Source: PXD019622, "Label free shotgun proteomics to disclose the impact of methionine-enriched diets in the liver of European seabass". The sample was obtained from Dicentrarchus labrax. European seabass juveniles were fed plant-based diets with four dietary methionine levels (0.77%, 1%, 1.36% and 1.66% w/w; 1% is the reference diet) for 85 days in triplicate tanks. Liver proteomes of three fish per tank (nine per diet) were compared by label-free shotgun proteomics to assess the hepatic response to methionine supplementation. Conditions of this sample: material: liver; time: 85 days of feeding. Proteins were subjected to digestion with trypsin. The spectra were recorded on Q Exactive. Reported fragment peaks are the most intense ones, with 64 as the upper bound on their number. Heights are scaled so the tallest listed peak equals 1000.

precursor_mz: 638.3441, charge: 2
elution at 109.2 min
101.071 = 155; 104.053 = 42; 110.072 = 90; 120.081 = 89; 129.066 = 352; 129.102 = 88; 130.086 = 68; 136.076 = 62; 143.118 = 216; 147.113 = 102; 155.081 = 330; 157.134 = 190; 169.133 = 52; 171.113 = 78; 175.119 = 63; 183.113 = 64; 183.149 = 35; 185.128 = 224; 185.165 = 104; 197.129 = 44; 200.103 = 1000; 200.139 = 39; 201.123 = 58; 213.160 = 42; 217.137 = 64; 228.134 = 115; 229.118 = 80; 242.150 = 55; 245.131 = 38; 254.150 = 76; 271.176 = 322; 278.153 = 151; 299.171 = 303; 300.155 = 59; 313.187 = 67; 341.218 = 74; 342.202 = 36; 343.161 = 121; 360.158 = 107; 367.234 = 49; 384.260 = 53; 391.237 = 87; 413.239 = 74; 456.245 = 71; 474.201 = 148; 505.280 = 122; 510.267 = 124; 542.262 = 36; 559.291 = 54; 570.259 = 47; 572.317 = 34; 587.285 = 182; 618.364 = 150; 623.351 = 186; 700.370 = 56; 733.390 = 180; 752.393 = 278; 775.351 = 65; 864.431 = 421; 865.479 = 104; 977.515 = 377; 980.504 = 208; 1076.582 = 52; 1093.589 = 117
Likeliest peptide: GAAVIMDLNIMK [99%]
Formula: C55H98N14O16S2; Monoisotopic mass: 1274.6727 Da; Bond coverage: 10 of 11; Order taken from the database: G1-A2
Matched peaks: 147.113 [y1], 278.153 [y2], 391.237 [y3], 505.280 [y4], 618.364 [y5], 733.390 [y6], 864.431 [y7], 977.515 [y8], 1076.582 [y9], 129.066 [b2], 200.103 [b3], 299.171 [b4], 129.102 [y1-H2O], 130.086 [y1-NH3], 101.071 [a2], 271.176 [a4], 143.118 [int. AV-CO], 171.113 [int. AV], 185.165 [int. VI-CO], 200.139 [int. LN-CO], 201.123 [int. DL-CO], 213.160 [int. VI], 217.137 [int. IM-CO], 228.134 [int. LN], 229.118 [int. DL], 242.150 [int. AAV], 245.131 [int. IM], 341.218 [int. LNI], 343.161 [int. DLN], 360.158 [int. IMD], 456.245 [int. DLNI], 474.201 [int. MDLN], 104.053 [imm. M]